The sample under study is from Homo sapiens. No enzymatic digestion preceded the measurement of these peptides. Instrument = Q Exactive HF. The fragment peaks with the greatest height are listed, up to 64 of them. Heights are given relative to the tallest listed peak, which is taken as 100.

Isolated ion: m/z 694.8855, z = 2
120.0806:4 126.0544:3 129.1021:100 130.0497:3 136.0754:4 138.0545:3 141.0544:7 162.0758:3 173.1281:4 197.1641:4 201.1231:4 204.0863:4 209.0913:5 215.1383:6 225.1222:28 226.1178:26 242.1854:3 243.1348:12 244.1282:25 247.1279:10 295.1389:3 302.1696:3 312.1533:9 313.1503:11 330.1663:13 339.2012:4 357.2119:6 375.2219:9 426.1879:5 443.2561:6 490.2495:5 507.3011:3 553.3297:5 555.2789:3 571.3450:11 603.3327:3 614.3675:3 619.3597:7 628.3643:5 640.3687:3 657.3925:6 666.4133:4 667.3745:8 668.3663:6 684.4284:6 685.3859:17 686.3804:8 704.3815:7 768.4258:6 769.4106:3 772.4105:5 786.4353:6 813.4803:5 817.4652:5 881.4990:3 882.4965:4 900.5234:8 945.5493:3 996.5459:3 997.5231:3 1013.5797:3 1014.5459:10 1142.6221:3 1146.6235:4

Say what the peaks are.
b2-H2O (225.1222), internal DK (244.1282), b6 (685.3859), b3 (330.1663), b2 (243.1348), y2 (247.1279), b9 (1014.5459), b3-H2O (312.1533), y3 (375.2219), b6-H2O (667.3745), y6 (704.3815), b11-H2O^2 (619.3597), y3-H2O (357.2119), b7 (786.4353), a6 (657.3925), a2 (215.1383), b6-NH3 (668.3663), b7-H2O (768.4258), y4 (490.2495), b11^2 (628.3643), y7 (817.4652), y10 (1146.6235), internal LS (201.1231), b8-NH3 (882.4965), internal LS-CO (173.1281), b5-NH3 (555.2789), internal KL (242.1854), b7-NH3 (769.4106), a3 (302.1696), y5 (603.3327), y8 (945.5493), b9-NH3 (997.5231), b8-H2O (881.4990), b1 (130.0497)

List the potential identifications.
- [+42.0106]-SLSNKLTLDKLD - firm, 99%

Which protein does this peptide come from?
Phosphoglycerate kinase 1 (PGK1, P00558), residues 2 to 13.